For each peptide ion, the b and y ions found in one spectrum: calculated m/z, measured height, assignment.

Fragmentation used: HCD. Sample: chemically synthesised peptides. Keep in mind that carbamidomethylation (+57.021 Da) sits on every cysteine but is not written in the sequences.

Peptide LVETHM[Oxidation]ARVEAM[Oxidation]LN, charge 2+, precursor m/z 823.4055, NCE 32
- 133.061 , 243 [y(1)]
- 213.160 , 526 [b(2)]
- 246.145 , 314 [y(2)]
- 342.202 , 186 [b(3)]
- 393.180 , 76 [y(3)]
- 443.250 , 84 [b(4)]
- 464.217 , 64 [y(4)]
- 477.745 , 43 [b(8)++]
- 527.279 , 66 [b(9)++]
- 580.309 , 203 [b(5)]
- 591.800 , 211 [b(10)++]
- 602.284 , 158 [y(10)++]
- 627.319 , 610 [b(11)++]
- 652.808 , 120 [y(11)++]
- 692.328 , 54 [y(6)]
- 700.837 , 1000 [b(12)++]
- 717.329 , 82 [y(12)++]
- 727.344 , 115 [b(6)]
- 757.379 , 162 [b(13)++]
- 766.863 , 50 [y(13)++]
- 848.429 , 102 [y(7)]
- 919.467 , 211 [y(8)]
- 954.483 , 54 [b(8)]
- 1053.551 , 44 [b(9)]
- 1066.502 , 157 [y(9)]
- 1182.594 , 115 [b(10)]
- 1203.561 , 132 [y(10)]
- 1253.631 , 69 [b(11)]
- 1304.609 , 59 [y(11)]
- 1400.666 , 65 [b(12)]
- 1433.651 , 56 [y(12)]

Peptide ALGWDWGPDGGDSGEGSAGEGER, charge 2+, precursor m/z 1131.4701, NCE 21
- 175.119 , 191 [y(1)]
- 361.183 , 345 [y(3)]
- 428.229 , 136 [b(4)]
- 490.226 , 64 [y(4)]
- 543.256 , 651 [b(5)]
- 547.247 , 412 [y(5)]
- 618.284 , 132 [y(6)]
- 705.316 , 108 [y(7)]
- 729.336 , 635 [b(6)]
- 762.338 , 391 [y(8)]
- 767.306 , 116 [y(17)++]
- 786.357 , 379 [b(7)]
- 860.346 , 519 [y(18)++]
- 948.402 , 159 [y(10)]
- 998.437 , 361 [b(9)]
- 1010.899 , 224 [y(20)++]
- 1035.434 , 381 [y(11)]
- 1039.410 , 746 [y(21)++]
- 1112.480 , 84 [b(11)]
- 1150.461 , 81 [y(12)]
- 1207.482 , 72 [y(13)]
- 1227.506 , 203 [b(12)]
- 1264.504 , 490 [y(14)]
- 1314.539 , 67 [b(13)]
- 1476.583 , 505 [y(16)]
- 1500.603 , 142 [b(15)]
- 1533.605 , 1000 [y(17)]
- 1715.693 , 128 [b(18)]
- 1719.684 , 366 [y(18)]
- 1834.711 , 210 [y(19)]
- 1901.757 , 75 [b(20)]

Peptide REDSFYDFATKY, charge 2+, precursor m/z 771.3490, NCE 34
- 182.081 , 12 [y(1)]
- 286.151 , 27 [b(2)]
- 310.176 , 282 [y(2)]
- 399.674 , 15 [b(6)++]
- 401.178 , 234 [b(3)]
- 411.224 , 76 [y(3)]
- 457.188 , 36 [b(7)++]
- 482.261 , 23 [y(4)]
- 488.210 , 48 [b(4)]
- 530.722 , 12 [b(8)++]
- 616.765 , 9 [b(10)++]
- 629.329 , 29 [y(5)]
- 635.278 , 175 [b(5)]
- 680.812 , 10 [b(11)++]
- 744.356 , 7 [y(6)]
- 798.342 , 96 [b(6)]
- 913.369 , 1000 [b(7)]
- 1060.437 , 250 [b(8)]
- 1131.474 , 261 [b(9)]
- 1141.520 , 6 [y(9)]
- 1232.522 , 134 [b(10)]
- 1360.617 , 7 [b(11)]

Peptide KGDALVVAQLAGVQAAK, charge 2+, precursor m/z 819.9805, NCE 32
- 147.113 , 277 [y(1)]
- 186.124 , 72 [b(2)]
- 218.150 , 327 [y(2)]
- 289.187 , 384 [y(3)]
- 301.151 , 372 [b(3)]
- 372.188 , 244 [b(4)]
- 377.727 , 47 [b(8)++]
- 417.246 , 466 [y(4)]
- 441.756 , 56 [b(9)++]
- 443.261 , 14 [y(9)++]
- 485.272 , 700 [b(5)]
- 498.298 , 165 [b(10)++]
- 516.314 , 115 [y(5)]
- 533.816 , 83 [b(11)++]
- 562.327 , 165 [b(12)++]
- 573.336 , 543 [y(6)]
- 584.340 , 945 [b(6)]
- 611.861 , 55 [b(13)++]
- 644.373 , 512 [y(7)]
- 675.891 , 26 [b(14)++]
- 683.409 , 545 [b(7)]
- 711.409 , 119 [b(15)++]
- 754.446 , 267 [b(8)]
- 757.457 , 335 [y(8)]
- 882.504 , 249 [b(9)]
- 885.515 , 280 [y(9)]
- 956.552 , 907 [y(10)]
- 995.588 , 198 [b(10)]
- 1055.621 , 1000 [y(11)]
- 1066.625 , 173 [b(11)]
- 1123.647 , 248 [b(12)]
- 1154.689 , 545 [y(12)]
- 1222.715 , 207 [b(13)]
- 1267.773 , 143 [y(13)]
- 1338.810 , 83 [y(14)]
- 1350.774 , 51 [b(14)]
- 1421.811 , 43 [b(15)]
- 1453.837 , 21 [y(15)]
- 1492.848 , 43 [b(16)]
- 1510.859 , 86 [y(16)]

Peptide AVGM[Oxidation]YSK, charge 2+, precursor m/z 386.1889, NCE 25
- 147.113 , 82 [y(1)]
- 171.113 , 206 [b(2)]
- 228.134 , 26 [b(3)]
- 234.145 , 39 [y(2)]
- 301.136 , 7 [y(5)++]
- 350.670 , 93 [y(6)++]
- 397.208 , 66 [y(3)]
- 601.265 , 1000 [y(5)]
- 700.333 , 102 [y(6)]